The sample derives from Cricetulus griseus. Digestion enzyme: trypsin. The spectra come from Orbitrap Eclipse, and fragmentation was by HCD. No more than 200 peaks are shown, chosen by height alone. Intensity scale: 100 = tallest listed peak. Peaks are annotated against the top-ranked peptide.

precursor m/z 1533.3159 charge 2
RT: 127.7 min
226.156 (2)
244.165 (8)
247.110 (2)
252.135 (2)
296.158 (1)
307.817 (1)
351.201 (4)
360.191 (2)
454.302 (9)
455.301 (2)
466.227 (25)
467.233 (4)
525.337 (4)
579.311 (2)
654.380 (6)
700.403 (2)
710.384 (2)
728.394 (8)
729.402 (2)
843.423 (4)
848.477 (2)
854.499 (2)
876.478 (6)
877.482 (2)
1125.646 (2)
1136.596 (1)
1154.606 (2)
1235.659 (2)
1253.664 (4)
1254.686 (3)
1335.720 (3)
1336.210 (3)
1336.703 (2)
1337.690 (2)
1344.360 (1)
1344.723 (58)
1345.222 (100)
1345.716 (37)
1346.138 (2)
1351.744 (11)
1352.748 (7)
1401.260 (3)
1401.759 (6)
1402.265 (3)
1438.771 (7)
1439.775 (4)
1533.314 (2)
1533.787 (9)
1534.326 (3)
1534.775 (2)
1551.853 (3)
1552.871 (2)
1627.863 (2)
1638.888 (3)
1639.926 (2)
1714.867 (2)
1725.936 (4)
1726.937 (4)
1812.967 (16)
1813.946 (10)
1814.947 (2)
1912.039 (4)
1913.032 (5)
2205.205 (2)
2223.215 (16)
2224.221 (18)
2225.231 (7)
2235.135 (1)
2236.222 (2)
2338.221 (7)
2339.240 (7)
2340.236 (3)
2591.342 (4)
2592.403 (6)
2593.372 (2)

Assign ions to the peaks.
244.165  y2
454.302  y4
525.337  y5
654.380  y6
854.499  y8
1125.646  y11
1254.686  y12
1351.744  y13
1438.771  y14
1551.853  y15
1638.888  y16
1725.936  y17
1812.967  y18
1912.039  y19
2223.215  y22
2338.221  y23
2591.342  y26
1344.723  y27^2+
1401.260  y28^2+
728.394  b7
843.423  b8
1154.606  b11
1253.664  b12
1627.863  b16
1714.867  b17
226.156  y2-18
2205.205  y22-18
1335.720  y27-18^2+
247.110  b2-18
360.191  b3-18
710.384  b7-18
1136.596  b11-18
1235.659  b12-18
700.403  a7
1533.314  precursor^2+
252.135  PPG internal
351.201  PPGV internal
466.227  PPGVD internal
455.301  y4 isotope
467.233  PPGVD internal isotope
729.402  b7 isotope
1336.210  y27-18^2+ isotope
1336.703  y27-18^2+ 2nd isotope
1345.222  y27^2+ isotope
1345.716  y27^2+ 2nd isotope
1352.748  y13 isotope
1401.759  y28^2+ isotope
1402.265  y28^2+ 2nd isotope
1439.775  y14 isotope
1726.937  y17 isotope
1913.032  y19 isotope
2224.221  y22 isotope
2225.231  y22 2nd isotope
2339.240  y23 isotope
2340.236  y23 2nd isotope

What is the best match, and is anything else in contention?
YTLPPGVDPTLVSSSLSPEGTLTVEAPLPK
ID confidence: very high, 99%
Competing matches: none

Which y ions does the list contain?
y2, y4, y5, y6, y8, y11, y12, y13, y14, y15, y16, y17, y18, y19, y22, y23, y26, y27 and y28.

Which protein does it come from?
Heat shock protein beta-1 (Hspb1, A0A8C2QII0), residues 150 to 179; the same sequence is also encoded elsewhere (other genes: 1).